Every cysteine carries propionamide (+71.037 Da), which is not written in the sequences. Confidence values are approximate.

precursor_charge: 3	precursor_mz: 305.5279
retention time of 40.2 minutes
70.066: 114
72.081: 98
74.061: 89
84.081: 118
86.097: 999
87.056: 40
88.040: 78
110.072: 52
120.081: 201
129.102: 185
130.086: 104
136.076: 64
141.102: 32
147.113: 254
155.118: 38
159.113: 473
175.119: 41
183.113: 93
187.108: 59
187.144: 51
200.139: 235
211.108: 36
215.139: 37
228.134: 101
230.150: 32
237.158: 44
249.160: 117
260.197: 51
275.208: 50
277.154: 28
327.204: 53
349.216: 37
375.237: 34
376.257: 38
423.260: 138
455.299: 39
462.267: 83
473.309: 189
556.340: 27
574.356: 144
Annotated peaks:
y1: 147.113
y1^2+: 74.061
y2: 275.208
y3: 376.257
y4: 473.309
y4^2+: 237.158
y5: 574.356
b2: 228.134
y1-H2O: 129.102
y1-NH3: 130.086
y4-H2O: 455.299
y5-H2O: 556.340
b2-NH3: 211.108
a2: 200.139
int. IT-CO: 187.144
int. IT: 215.139
int. TK: 230.150
int. PTK: 327.204
P immonium: 70.066
K-NH3 immonium: 84.081
L/I immonium: 86.097
N immonium: 87.056
Interpretation: LNITPTKK [0.99]
Molecular formula: C41H75N11O12
Mass error: +2.4 ppm
Backbone bonds with an ion: 6 of 7
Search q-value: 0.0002
Species: Homo sapiens
Order not fixed by the main ion series: L1-N2

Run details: Species of origin: Homo sapiens. Whole-cell lysates of DIPG cells immunoprecipitated with anti-Flag affinity gel, eluates run on SDS-PAGE, Coomassie-stained bands excised, in-gel digested and analysed by LC-MS/MS on a Q Exactive HF; database search against human UniProt at 1% FDR. Conditions of this sample: material: anti-Flag immunoprecipitate from whole-cell lysate; extract: Flag affinity pull-down, SDS-PAGE gel bands. The proteins had been digested by trypsin. Acquisition details: instrument Q Exactive HF, fragmentation HCD.